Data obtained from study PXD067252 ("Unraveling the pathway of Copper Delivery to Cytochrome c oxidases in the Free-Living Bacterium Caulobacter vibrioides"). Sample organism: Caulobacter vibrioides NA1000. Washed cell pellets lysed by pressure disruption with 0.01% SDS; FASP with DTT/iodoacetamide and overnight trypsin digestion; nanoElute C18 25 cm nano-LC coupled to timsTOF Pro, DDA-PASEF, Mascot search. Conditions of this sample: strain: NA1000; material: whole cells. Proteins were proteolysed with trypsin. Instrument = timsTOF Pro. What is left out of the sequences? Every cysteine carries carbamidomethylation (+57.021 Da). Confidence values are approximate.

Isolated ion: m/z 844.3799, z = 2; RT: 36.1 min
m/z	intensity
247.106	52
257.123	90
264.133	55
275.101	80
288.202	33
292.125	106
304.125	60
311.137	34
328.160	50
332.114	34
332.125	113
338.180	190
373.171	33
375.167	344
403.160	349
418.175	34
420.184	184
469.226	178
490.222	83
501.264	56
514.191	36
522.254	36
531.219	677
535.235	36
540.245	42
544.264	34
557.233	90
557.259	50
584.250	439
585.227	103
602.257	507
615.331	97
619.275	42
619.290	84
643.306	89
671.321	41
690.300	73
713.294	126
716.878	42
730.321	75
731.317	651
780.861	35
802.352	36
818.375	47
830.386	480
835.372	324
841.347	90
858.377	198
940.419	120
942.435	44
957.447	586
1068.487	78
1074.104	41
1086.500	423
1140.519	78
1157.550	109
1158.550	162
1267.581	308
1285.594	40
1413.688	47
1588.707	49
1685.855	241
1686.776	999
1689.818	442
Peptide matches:
#1 [-17.0265]-QYGAQAQQVFDMYR - 99%
Molecular formula: C75H106N20O23S; Calculated mass: 1686.7460 Da; Precursor mass error: -0.5 ppm; Protein match: Trigger factor (tig, B8GX17); Taxon: Caulobacter vibrioides; Precursor neutral mass: 1686.745 Da
Labelled peaks:
338.180: y2 +YR
469.226: y3 +M
584.250: y4 +D
731.317: y5 +F
830.386: y6 +V
1086.500: y8 +QQ
1157.550: y9 +A
1285.594: y10 +Q
643.306: y10(2+)
275.101: b2 +[-17.0265]-QY
332.125: b3 +G
403.160: b4 +A
531.219: b5 +Q
602.257: b6 +A
730.321: b7 +Q
858.377: b8 +Q
957.447: b9 +V
1068.487: y8-18
535.235: y8-17(2+)
1140.519: y9-17
1267.581: y10-18
514.191: b5-17
585.227: b6-17
713.294: b7-17
841.347: b8-17
940.419: b9-17
247.106: a2
304.125: a3
375.167: a4
835.372: p-18(2+)
257.123: internal QQ
328.160: internal QAQ